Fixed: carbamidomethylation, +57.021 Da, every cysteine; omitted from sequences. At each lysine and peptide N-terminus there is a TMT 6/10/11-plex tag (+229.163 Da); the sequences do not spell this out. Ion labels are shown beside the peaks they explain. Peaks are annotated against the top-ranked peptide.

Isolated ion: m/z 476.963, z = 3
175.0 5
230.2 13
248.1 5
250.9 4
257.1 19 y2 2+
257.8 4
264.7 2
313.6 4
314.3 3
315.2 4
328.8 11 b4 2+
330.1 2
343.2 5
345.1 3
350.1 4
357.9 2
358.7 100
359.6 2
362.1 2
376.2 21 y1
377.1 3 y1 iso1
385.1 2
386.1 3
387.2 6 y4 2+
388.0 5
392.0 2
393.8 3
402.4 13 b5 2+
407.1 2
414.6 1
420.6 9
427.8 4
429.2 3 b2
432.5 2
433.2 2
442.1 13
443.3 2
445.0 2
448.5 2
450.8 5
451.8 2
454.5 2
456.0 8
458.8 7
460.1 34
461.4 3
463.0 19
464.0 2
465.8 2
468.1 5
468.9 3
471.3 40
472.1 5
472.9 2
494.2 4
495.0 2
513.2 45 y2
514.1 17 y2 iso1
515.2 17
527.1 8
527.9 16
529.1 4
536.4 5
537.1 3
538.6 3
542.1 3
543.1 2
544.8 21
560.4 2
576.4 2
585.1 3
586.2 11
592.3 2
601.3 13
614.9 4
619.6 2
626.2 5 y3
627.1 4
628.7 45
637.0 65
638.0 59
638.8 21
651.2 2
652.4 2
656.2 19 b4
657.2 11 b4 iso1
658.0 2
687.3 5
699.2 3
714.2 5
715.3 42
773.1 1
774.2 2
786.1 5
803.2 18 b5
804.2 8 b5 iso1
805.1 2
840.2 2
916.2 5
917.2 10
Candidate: QAVQFIHK
Confidence: confident
Not ruled out: none
Modified residues: only the fixed ones | Molecular formula: C61[13C]8H111N15[15N]2O15 | Calculated mass: 1427.8655 Da | Explained intensity: 21% | Cleavages seen: 5 of 7 | From protein: Nuclear receptor-interacting protein 3 (Nrip3, Q9JJR9) | Location: 31-38 | Taxon: Mus musculus | Measured neutral mass: 1427.867 Da | Order not fixed by the main ion series: Q1-A2, V3-Q4

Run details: The sample is from Mus musculus. The protease used was trypsin. The peptide ions were fragmented by CID. Expect fragment mass errors of up to 0.5 m/z.